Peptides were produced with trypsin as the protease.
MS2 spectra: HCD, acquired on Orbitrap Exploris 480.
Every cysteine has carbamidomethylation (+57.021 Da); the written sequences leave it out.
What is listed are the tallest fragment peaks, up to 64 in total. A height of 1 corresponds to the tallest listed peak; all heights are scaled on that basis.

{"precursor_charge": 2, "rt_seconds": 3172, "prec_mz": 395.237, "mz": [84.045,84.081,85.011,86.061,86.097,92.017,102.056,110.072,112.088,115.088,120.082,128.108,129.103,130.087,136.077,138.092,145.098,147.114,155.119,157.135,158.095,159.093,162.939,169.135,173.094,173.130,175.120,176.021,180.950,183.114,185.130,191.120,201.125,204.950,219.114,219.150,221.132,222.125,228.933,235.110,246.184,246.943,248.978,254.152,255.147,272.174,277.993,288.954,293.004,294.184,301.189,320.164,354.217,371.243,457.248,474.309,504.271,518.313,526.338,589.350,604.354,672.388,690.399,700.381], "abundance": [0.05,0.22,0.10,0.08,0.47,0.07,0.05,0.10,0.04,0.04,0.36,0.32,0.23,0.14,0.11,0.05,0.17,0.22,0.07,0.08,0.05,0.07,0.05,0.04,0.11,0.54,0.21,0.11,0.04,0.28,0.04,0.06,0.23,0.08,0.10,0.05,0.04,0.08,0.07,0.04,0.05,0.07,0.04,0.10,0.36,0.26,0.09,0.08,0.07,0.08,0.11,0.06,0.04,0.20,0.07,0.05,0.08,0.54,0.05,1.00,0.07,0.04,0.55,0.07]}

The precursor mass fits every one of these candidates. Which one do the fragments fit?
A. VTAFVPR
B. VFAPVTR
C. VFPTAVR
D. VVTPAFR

Option: A; peptide: VTAFVPR. Tally of matched b and y ions: 7 for A, 2 for B, 2 for C and 2 for D.

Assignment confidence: 99%
Annotation: {"112.09": "immonium R-NH3", "120.08": "immonium F", "145.10": "int(TA-CO)", "158.10": "y1-NH3", "173.09": "int(TA)", "173.13": "a2", "175.12": "y1", "183.11": "b2-H2O", "191.12": "int(AF-CO)", "201.13": "b2", "219.11": "int(AF)", "254.15": "b3-H2O", "255.15": "y2-NH3", "272.17": "y2", "320.16": "int(TAF)", "354.22": "y3-NH3", "371.24": "y3", "518.31": "y4", "589.35": "y5", "672.39": "y6-H2O", "690.40": "y6"}